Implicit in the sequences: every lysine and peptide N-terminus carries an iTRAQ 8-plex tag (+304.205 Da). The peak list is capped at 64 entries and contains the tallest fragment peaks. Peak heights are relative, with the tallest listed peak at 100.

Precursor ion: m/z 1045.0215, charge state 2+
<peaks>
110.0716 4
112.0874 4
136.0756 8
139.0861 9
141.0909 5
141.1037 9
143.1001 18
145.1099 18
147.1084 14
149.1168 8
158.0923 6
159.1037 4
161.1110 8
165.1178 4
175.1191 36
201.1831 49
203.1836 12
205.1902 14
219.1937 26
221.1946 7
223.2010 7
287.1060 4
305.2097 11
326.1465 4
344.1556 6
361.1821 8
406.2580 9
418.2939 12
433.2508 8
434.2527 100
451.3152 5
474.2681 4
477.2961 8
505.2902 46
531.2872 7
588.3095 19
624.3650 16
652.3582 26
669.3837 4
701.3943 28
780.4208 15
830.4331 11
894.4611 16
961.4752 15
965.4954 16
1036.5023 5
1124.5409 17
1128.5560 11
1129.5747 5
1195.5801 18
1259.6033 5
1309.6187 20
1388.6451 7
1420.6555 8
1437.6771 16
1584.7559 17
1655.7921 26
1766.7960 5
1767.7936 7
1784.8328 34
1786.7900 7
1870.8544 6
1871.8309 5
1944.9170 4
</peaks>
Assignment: EAFQNAYMELGGLGER
How sure: 99%
Close rivals: -
Chemical formula: C84[13C]7H141N24[15N]O29S; Calculated mass: 2088.0253 Da; Error: +1.5 ppm; Explained intensity: 63%; Source protein: Sodium/potassium-transporting ATPase subunit alpha (A0A3Q1G984); Species: Acanthochromis polyacanthus; Measured neutral mass: 2088.028 Da; Residues whose order the peaks leave open: G14-E15
Annotation:
175.1191  y1
361.1821  y3
474.2681  y4
531.2872  y5
588.3095  y6
701.3943  y7
830.4331  y8
961.4752  y9
1124.5409  y10
1195.5801  y11
1309.6187  y12
1437.6771  y13
1584.7559  y14
1655.7921  y15
434.2527  b1
505.2902  b2
652.3582  b3
780.4208  b4
894.4611  b5
965.4954  b6
1128.5560  b7
1259.6033  b8
1388.6451  b9
158.0923  y1-NH3
344.1556  y3-NH3
1420.6555  y13-NH3
406.2580  a1
477.2961  a2
624.3650  a3
1036.5023  precursor-NH3(2+)
112.0874  Imm-R-NH3
136.0756  Imm-Y
305.2097  tag ion

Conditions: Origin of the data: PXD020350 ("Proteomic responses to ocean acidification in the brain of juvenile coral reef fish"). Sample source (organism): Acanthochromis polyacanthus. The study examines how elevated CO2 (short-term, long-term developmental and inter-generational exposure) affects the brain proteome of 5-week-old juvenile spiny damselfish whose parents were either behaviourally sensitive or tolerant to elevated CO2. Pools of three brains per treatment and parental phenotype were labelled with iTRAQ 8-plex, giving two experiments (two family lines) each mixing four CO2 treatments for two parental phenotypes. The sample: material: whole brain; time: juvenile, 5 weeks old; extract: protein, tryptic peptides, SCX fractionated; mixed channels: control and elevated CO2 (short-term, long-term, inter-generational) for sensitive and tolerant parental phenotypes. The digesting enzyme was trypsin. What were the spectra measured on? Q Exactive HF.